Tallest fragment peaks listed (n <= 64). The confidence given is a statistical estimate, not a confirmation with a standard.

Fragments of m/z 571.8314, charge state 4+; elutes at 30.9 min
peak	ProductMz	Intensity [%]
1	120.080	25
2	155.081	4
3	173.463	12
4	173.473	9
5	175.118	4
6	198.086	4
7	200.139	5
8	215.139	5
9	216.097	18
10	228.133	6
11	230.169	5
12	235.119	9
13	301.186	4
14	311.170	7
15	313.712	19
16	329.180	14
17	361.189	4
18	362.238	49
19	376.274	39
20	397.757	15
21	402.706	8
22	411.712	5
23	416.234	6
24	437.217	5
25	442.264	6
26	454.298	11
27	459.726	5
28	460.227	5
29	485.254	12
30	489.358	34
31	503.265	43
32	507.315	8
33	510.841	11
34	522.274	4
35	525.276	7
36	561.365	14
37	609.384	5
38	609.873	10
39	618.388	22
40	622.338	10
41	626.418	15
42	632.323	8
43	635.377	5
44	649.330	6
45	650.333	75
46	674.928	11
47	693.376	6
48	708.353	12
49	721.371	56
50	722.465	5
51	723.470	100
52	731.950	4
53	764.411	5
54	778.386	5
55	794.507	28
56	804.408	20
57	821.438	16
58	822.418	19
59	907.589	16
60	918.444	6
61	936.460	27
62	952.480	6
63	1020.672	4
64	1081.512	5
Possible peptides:
1. [TMT6plex]-DASFATNLNTLLAPHIK[TMT6plex]: 99%
Modifications: a TMT 6/10/11-plex tag on the N-terminus and a TMT 6/10/11-plex tag on K17
Mass error: -1.2 ppm
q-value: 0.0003
Organism: Chaetomium thermophilum
Measured neutral mass: 2283.296 Da
Order not shown by the fragments: D1-A2
Ion assignments:
- y4, 723.470
- b4, 650.333
- b5, 721.371
- y4++, 362.238
- b3, 503.265
- y1, 376.274
- y2, 489.358
- y5, 794.507
- b7, 936.460
- immonium F, 120.080
- y9++, 618.388
- b6-H2O, 804.408
- y3++, 313.712
- b6, 822.418
- internal TN, 216.097
- y6, 907.589
- y3, 626.418
- y5++, 397.757
- internal TNL, 329.180
- y8++, 561.365
- b3-H2O, 485.254
- y6++, 454.298
- y7++, 510.841
- y10++, 674.928
- a4, 622.338
- y9-NH3++, 609.873
- internal PH, 235.119
- b4-H2O, 632.323
- internal TNL-H2O, 311.170
- b7-H2O, 918.444
- a5, 693.376
- b2, 416.234
- internal LNTL, 442.264
- internal NL, 228.133
- internal NL-CO, 200.139
- internal TL, 215.139
- whole tag, 230.169
- y11++, 731.950
- y7, 1020.672
- internal TN-H2O, 198.086
Likely co-fragmented peptide: [TMT6plex]-EYWLMEQMK[TMT6plex], charge 3, m/z 572.63; its peaks: y2 507.315, b2 522.274, y3 635.377, b3 708.353, y4 764.411, b4 821.438, b5 952.480

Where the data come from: The sample analysed here came from Thermochaetoides thermophila. Sample conditions: strain: CGMCC 3.17990; material: mycelium; medium: CCM medium; time: 3 days growth; temperature: 30, 50 and 55 °C mixed in one TMT set; fraction: 4. Enzyme: trypsin. Measured on Q Exactive Plus (HCD).